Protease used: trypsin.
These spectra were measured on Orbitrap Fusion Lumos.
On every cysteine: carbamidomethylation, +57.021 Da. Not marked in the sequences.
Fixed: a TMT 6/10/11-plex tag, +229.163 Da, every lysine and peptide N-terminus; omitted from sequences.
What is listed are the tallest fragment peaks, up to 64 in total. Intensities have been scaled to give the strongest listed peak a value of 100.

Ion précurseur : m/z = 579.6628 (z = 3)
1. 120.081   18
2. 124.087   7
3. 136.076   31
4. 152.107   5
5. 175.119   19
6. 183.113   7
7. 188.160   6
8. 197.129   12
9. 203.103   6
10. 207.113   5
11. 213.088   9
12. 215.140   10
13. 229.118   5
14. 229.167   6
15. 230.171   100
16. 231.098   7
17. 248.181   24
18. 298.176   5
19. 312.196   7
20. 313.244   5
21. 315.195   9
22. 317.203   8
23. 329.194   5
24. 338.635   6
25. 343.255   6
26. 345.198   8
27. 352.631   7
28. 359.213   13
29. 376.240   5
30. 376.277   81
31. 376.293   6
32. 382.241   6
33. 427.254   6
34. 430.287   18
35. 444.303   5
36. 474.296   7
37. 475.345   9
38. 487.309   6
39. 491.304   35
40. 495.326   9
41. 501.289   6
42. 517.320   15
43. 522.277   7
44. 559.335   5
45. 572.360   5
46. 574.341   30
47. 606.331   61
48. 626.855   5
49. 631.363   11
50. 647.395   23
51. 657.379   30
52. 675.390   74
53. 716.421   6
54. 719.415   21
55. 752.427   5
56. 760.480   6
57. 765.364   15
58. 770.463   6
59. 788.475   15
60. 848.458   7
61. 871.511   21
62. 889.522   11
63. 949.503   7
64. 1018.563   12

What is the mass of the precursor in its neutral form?
From (m/z − 1.00728) × 3 we get 1735.967 Da.

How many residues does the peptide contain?
Length: 12 residues.

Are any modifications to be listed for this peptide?
No modification to report.

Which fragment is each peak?
TL-18 internal 197.13
TE-28 internal 203.10
TE-18 internal 213.09
TL internal 215.14
LD internal 229.12
tag ion 230.17
TE internal 231.10
b1 317.20
y1 376.28
b2 430.29
y2 491.30
b3 517.32
b4 574.34
y3 606.33
a5 647.40
b5-18 657.38
b5 675.39
y4 719.42
a6 760.48
b6-18 770.46
b6 788.48
y5 848.46
b7-18 871.51
b7 889.52
y6 949.50
b8 1018.56

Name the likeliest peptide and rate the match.
SLSGTLTELDDK
Match confidence: very high
Competing matches: none

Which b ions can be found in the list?
b1, b2, b3, b4, b5, b6, b7 and b8.